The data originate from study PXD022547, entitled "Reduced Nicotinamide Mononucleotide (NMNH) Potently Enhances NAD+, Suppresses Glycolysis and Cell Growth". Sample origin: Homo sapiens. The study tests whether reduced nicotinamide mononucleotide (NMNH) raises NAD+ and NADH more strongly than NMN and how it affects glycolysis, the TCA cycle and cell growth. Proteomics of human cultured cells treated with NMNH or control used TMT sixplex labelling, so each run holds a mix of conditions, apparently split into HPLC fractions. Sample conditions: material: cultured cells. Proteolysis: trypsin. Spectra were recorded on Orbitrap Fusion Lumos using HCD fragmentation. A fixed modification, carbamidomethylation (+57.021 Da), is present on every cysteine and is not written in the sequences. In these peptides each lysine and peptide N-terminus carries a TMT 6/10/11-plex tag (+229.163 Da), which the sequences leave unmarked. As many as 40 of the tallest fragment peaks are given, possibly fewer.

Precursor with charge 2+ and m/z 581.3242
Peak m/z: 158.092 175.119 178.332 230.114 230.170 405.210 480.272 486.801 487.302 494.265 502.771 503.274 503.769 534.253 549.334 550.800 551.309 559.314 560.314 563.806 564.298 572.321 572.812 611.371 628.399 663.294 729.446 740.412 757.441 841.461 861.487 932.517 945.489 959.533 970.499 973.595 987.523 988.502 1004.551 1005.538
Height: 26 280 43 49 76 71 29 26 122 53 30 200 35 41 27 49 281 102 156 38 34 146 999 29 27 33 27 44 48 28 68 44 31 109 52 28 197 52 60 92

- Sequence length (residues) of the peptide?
  It has 7 residues.

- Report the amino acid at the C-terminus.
  R, that is, arginine.

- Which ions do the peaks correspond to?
  572.812 p-NH3^2+, 175.119 y1, 987.523 b6, 572.321 p-H2O^2+, 959.533 a6, 230.170 tag ion, 405.210 y3, 494.265 b6^2+, 970.499 b6-NH3, 757.441 b4, 740.412 b4-NH3, 534.253 y4, 663.294 y5, 611.371 b3-NH3, 841.461 b5-NH3, 729.446 a4, 628.399 b3, 158.092 y1-NH3

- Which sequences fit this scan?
  LREETER
Confidence: 90%

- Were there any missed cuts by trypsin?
  Uncut after R2; total 1.

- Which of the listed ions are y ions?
  y1, y3, y4 and y5.

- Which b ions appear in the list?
  b3, b4 and b6.

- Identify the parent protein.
  Dynamin-2 (DNM2, P50570), residues 452 to 458 (not unique: other genes encoding it, 1).